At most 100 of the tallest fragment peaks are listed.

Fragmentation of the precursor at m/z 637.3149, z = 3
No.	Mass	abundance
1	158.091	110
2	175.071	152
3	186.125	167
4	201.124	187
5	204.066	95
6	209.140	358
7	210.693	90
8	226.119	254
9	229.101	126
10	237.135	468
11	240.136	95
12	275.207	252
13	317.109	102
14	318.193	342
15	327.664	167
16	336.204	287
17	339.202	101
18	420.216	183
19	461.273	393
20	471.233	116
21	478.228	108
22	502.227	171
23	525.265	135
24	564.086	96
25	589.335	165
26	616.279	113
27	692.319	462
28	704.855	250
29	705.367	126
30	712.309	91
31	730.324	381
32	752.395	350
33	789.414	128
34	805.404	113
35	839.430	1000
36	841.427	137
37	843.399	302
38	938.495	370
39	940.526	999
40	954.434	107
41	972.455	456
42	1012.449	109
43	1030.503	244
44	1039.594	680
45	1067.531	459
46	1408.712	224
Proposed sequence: GGSDGKPMIEVSYQGEKK
Assignment confidence: 0.99
Molecular formula: C81H132N22O29S; Theoretical neutral mass: 1908.9251 Da; Precursor error: -1.2 ppm; Cleavages seen: 10 of 17; Precursor neutral mass: 1908.923 Da
Annotated peaks:
| m/z | ion |
|---|---|
| 186.125 | GK internal |
| 229.101 | PM internal |
| 275.207 | y2+ |
| 317.109 | b4+ |
| 420.216 | y7++ |
| 461.273 | y4+ |
| 478.228 | VSYQ internal |
| 502.227 | b6+ |
| 525.265 | y9-H2O++ |
| 589.335 | y5+ |
| 704.855 | y12++ |
| 712.309 | b8-H2O+ |
| 730.324 | b8+ |
| 752.395 | y6+ |
| 839.430 | y7+ |
| 843.399 | b9+ |
| 938.495 | y8+ |
| 954.434 | b10-H2O+ |
| 972.455 | b10+ |
| 1067.531 | y9+ |
| 1408.712 | y12+ |

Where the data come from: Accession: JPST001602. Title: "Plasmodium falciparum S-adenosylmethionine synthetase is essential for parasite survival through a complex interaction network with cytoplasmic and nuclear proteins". Conditions of this sample: organism: Plasmodium falciparum; strain: NF54; extract: streptavidin pull-down of biotinylated proteins; method: nanoLC-MS/MS Orbitrap Exploris 480 DDA positive mode. Proteins were digested with trypsin. Ion dissociation was performed by HCD.